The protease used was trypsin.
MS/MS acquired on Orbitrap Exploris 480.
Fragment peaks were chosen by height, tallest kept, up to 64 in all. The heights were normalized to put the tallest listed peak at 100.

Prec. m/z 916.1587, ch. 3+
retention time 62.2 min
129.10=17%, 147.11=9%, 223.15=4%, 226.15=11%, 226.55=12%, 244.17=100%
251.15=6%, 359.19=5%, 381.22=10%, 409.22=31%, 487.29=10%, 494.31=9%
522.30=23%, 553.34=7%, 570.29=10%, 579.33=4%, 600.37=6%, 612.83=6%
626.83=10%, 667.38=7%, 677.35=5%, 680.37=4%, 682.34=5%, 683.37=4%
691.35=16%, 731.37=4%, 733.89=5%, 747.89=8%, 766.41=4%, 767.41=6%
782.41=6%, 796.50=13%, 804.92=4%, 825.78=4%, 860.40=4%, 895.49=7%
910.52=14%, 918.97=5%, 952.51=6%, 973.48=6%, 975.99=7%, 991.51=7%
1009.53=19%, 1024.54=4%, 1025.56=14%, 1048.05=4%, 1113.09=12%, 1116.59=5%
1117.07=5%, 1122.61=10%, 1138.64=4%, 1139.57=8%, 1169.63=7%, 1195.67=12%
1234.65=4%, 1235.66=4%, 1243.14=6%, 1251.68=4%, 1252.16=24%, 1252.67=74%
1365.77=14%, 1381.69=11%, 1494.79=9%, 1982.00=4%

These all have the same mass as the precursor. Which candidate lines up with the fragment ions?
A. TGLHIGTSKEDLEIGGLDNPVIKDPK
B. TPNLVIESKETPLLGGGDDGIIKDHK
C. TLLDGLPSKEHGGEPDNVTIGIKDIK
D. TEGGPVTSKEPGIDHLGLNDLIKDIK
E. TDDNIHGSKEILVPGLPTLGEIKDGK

A, sequence TGLHIGTSKEDLEIGGLDNPVIKDPK. Series b and y, matched ions: 32 for A, 1 for B, 1 for C, 1 for D and 1 for E.

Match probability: 99%
Explained peaks: 244.17 (y2), 1252.67 (b12), 409.22 (b4), 1252.16 (b24++), 522.30 (b5), 129.10 (y1-H2O), 691.35 (b13++), 1025.56 (y9), 1365.77 (y13), 910.52 (y8), 796.50 (y7), 1113.09 (y21++), 1195.67 (y11), 226.15 (y2-H2O), 1381.69 (b13), 570.29 (b11++), 626.83 (b12++), 381.22 (a4), 487.29 (y4), 147.11 (y1), 1494.79 (b14), 494.31 (a5), 747.89 (b14++), 1139.57 (b11), 975.99 (b19++), 895.49 (b9), 553.34 (internal PVIKD), 1169.63 (y22++), 600.37 (y5), 251.15 (internal LH), 1243.14 (b24-H2O++), 767.41 (b8), 682.34 (b13-H2O++), 359.19 (y3), 918.97 (b18++), 1235.66 (y12-NH3), 1234.65 (b12-H2O), 1138.64 (y10), 804.92 (b16++), 1024.54 (b10), 680.37 (b7), 579.33 (b6), 825.78 (y23+++), 223.15 (internal LH-CO)